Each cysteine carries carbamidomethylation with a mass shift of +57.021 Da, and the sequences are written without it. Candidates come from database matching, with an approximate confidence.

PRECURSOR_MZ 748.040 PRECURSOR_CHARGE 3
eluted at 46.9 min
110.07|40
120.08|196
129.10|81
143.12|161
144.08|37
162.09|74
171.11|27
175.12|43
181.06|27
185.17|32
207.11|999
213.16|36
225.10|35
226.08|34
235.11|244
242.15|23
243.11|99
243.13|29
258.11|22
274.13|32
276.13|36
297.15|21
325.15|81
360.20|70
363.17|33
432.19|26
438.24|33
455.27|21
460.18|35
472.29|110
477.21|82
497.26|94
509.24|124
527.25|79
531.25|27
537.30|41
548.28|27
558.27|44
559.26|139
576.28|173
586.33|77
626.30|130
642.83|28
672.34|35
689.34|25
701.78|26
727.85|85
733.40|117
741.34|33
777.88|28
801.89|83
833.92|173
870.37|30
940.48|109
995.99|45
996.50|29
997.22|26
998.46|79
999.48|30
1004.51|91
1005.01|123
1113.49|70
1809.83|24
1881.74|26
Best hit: SFQNVLVVLEDKEDEHNAR [99%]
Calculated mass: 2241.1026 Da | Bonds covered: 12 of 18 | Protein: KN motif and ankyrin repeat domain-containing protein 4 (KANK4, Q5T7N3) | Location: 253-271 | Protein's organism: Homo sapiens | Observed mass: 2241.098 Da
What each peak is: {"immonium H": 110.07, "immonium F": 120.08, "y1": 175.12, "VL-CO internal": 185.17, "a2": 207.11, "VL internal": 213.16, "b2": 235.11, "QN internal": 243.11, "LE internal": 243.13, "FQ internal": 276.13, "y3": 360.20, "b3": 363.17, "b4-NH3": 460.18, "b4": 477.21, "y4": 497.26, "a5": 548.28, "b5-H2O": 558.27, "b5-NH3": 559.26, "b5": 576.28, "y5": 626.30, "b6-NH3": 672.34, "y12++": 727.85, "y14++": 833.92, "y7": 870.37, "y16++": 940.48, "y17-NH3++": 995.99, "y8": 998.46, "y17++": 1004.51, "y17++ 13C": 1005.01, "y9": 1113.49}

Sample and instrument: Sample organism: Homo sapiens. The fragmentation method was HCD.